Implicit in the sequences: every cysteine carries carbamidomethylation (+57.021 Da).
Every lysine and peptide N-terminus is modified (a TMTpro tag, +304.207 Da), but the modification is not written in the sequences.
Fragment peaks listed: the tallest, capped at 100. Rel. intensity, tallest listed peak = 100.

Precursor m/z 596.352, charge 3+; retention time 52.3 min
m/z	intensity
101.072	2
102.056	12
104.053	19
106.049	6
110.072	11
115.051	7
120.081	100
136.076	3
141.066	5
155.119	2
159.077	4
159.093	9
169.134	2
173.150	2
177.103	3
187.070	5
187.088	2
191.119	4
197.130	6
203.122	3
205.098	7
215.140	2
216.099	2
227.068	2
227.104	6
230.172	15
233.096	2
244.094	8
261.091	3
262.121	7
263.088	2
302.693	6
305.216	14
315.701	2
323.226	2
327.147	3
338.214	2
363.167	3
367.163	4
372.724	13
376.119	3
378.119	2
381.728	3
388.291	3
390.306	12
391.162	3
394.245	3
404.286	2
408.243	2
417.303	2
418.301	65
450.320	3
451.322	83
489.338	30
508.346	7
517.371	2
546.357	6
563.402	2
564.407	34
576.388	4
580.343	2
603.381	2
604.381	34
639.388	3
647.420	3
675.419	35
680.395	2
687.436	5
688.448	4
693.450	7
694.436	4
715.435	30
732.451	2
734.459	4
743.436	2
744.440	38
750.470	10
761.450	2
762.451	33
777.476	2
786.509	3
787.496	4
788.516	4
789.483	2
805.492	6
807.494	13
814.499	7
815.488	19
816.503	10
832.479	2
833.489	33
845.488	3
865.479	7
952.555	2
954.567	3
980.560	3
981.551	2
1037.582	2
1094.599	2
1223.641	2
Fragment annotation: y1 at 451.322, y2 at 564.407, y3 at 693.450, y4 at 750.470, y5 at 807.494, y6 at 954.567, b1 at 418.301, b2 at 604.381, b3 at 675.419, b4 at 762.451, b5 at 833.489, b6 at 980.560, b7 at 1037.582, b8 at 1094.599, b9 at 1223.641, y5-H2O at 789.483, b4-H2O at 744.440, a1 at 390.306, a2 at 576.388, a3 at 647.420, a4 at 734.459, a5 at 805.492, int GG at 115.051, int AS-H2O at 141.066, int AS at 159.077, int FG-CO at 177.103, int GE at 187.070, int FG at 205.098, int GGE at 244.094, int FGG at 262.121, int SAFG at 363.167, int FGGE at 391.162, Imm-E at 102.056, Imm-F at 120.081, Imm-W at 159.093, whole tag at 305.216
Suggested sequence: LWASAFGGEIK
Conf.: 99%
Also possible: none found
Mods: only the fixed ones; Molecular formula: C72[13C]14H133N15[15N]4O21; Calculated mass: 1786.0275 Da; Intensity explained: 66%; Bond coverage: 10 of 10; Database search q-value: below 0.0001; Measured neutral mass: 1786.034 Da; Order not shown by the fragments: none

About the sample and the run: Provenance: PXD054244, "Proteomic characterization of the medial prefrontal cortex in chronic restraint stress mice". Taxonomy: Mus musculus. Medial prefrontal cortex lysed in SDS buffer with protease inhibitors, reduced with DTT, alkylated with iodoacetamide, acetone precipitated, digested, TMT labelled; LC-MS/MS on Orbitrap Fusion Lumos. Sample details: material: medial prefrontal cortex. The sample was digested using trypsin. Spectrometer: Orbitrap Fusion Lumos.